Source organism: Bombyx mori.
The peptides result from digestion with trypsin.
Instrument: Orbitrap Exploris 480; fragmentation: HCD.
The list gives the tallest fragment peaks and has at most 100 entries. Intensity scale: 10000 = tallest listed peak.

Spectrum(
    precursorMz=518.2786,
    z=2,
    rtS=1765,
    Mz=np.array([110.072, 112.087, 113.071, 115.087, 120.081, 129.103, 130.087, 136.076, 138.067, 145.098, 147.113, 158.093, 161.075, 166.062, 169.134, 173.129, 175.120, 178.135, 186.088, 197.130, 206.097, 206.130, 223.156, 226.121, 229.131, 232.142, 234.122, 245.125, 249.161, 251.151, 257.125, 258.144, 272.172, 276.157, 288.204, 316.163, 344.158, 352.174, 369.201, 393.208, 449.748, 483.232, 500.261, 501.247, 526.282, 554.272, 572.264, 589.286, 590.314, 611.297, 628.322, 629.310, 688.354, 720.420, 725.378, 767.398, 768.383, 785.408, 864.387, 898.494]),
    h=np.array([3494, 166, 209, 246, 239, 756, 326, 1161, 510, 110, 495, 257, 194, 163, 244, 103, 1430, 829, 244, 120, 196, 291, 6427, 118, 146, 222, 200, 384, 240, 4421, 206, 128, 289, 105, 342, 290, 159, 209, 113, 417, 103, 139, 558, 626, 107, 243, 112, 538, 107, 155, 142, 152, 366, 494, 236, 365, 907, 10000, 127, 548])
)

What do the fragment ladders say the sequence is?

A precursor at m/z 518.2786 with charge 2+ means a neutral mass of 1034.543 Da.

Reading the y ions from the C-terminus, with water plus a proton (19.018) as the start:
y1 175.120: +156.102 = R
y2 232.142: +57.022 = G
y3 369.201: +137.059 = H
y5 589.286: +220.085 = possibly G + Y
y6 688.354: +99.068 = V
y7 785.408: +97.054 = P
y8 898.494: +113.086 = L/I
Last y ion to MH+: 137.06 = H

From these steps alone: HLPV(220.085 Da)HGR. Mass does not tell L from I, so L stands for either.

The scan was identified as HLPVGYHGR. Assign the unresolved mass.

220.085 Da is GY, whose residues add up to 220.085.
Its calculated mass is 1034.541 Da, and the precursor gives 1034.543.

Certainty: high, 99%
Peak annotations: 110.07 = Imm-H, 112.09 = Imm-R-NH3, 136.08 = Imm-Y, 158.09 = y1-NH3, 169.13 = int PV-CO, 175.12 = y1, 197.13 = int PV, 223.16 = a2, 232.14 = y2, 251.15 = b2, 352.17 = y3-NH3, 369.20 = y3, 393.21 = y7++, 449.75 = y8++, 554.27 = int PVGYH, 572.26 = y5-NH3, 589.29 = y5, 611.30 = int PVGYHG, 688.35 = y6, 768.38 = y7-NH3, 785.41 = y7, 898.49 = y8